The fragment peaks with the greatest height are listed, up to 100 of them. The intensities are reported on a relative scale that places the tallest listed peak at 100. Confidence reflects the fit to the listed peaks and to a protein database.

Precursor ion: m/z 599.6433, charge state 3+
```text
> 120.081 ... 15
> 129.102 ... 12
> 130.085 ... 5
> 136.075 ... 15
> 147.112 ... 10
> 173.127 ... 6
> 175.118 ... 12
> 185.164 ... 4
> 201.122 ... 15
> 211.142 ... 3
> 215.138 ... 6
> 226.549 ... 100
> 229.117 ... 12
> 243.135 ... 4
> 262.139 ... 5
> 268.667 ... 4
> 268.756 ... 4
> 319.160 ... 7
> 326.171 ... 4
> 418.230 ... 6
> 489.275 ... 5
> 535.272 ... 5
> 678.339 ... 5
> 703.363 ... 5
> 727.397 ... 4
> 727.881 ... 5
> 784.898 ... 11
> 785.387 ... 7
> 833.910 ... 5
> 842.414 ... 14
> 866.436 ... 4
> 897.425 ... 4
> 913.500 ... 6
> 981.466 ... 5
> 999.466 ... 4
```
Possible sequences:
#1 IDDNGNRVPLDVAVGDK (99%)
Modifications: none
Chemical formula: C75H125N23O28
Mass error: +0.9 ppm
Share of listed intensity explained: 39%
Backbone bonds with an ion: 11 of 16
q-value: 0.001
Observed mass: 1795.908 Da
Fragment matches: 129.102 -> y1-H2O | 130.085 -> y1-NH3 | 147.112 -> y1 | 201.122 -> a2 | 229.117 -> b2 | 262.139 -> y2 | 319.160 -> y3 | 326.171 -> int. PLD | 418.230 -> y4 | 489.275 -> y5 | 703.363 -> y7 | 727.397 -> y14++ | 784.898 -> y15++ | 833.910 -> y16-NH3++ | 842.414 -> y16++ | 913.500 -> y9 | 981.466 -> b9

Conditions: Experimental condition: material: tomb wall material. The protease used was trypsin. Fragmentation was carried out by HCD, with Orbitrap Exploris 480 as the instrument.